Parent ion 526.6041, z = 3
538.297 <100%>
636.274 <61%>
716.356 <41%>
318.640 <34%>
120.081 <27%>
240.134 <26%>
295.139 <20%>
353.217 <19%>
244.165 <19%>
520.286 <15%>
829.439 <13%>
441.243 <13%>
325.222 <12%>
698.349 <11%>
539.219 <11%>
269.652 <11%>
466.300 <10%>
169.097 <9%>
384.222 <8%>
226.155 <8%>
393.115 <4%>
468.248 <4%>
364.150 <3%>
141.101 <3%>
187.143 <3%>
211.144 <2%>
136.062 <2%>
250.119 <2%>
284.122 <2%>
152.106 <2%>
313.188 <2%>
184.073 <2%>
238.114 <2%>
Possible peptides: {"LTFDPAALLPGAS[Phospho]PK": 0.99}
Calculated mass: 1576.7902 Da
Error: +0.2 ppm
Bonds covered: 5 of 14
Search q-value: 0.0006
Protein's organism: Homo sapiens
Termini: one end was not made by the enzyme
Stretches of unproven order: L1-A7, G11-S13, P14-K15
Fragment matches:
538.297 <100%> [y6-H3PO4]
636.274 <61%> [y6]
716.356 <41%> [b7]
318.640 <34%> [y6^2+]
120.081 <27%> [immonium F]
240.134 <26%> [internal PAA]
295.139 <20%> [?]
353.217 <19%> [internal PAAL]
244.165 <19%> [y2]
520.286 <15%> [?]
829.439 <13%> [b8]
441.243 <13%> [y5-H3PO4]
325.222 <12%> [?]
698.349 <11%> [b7-H2O]
539.219 <11%> [y5]
269.652 <11%> [y6-H3PO4^2+]
466.300 <10%> [internal PAALL]
169.097 <9%> [internal PA]
384.222 <8%> [y4-H3PO4]
226.155 <8%> [y2-H2O]
393.115 <4%> [internal PGAS[Phospho]]
468.248 <4%> [?]
364.150 <3%> [internal TFD]
141.101 <3%> [internal PA-CO]
187.143 <3%> [a2]
211.144 <2%> [internal LP]
136.062 <2%> [?]
250.119 <2%> [?]
284.122 <2%> [internal DPA]
152.106 <2%> [?]
313.188 <2%> [y3-H3PO4]
184.073 <2%> [?]
238.114 <2%> [?]

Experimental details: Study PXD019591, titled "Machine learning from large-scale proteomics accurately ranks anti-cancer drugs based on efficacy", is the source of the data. Sample organism: Homo sapiens. Sample details: material: cancer cell line. Digestion enzyme: trypsin. Tandem mass spectra were obtained on Q Exactive Plus.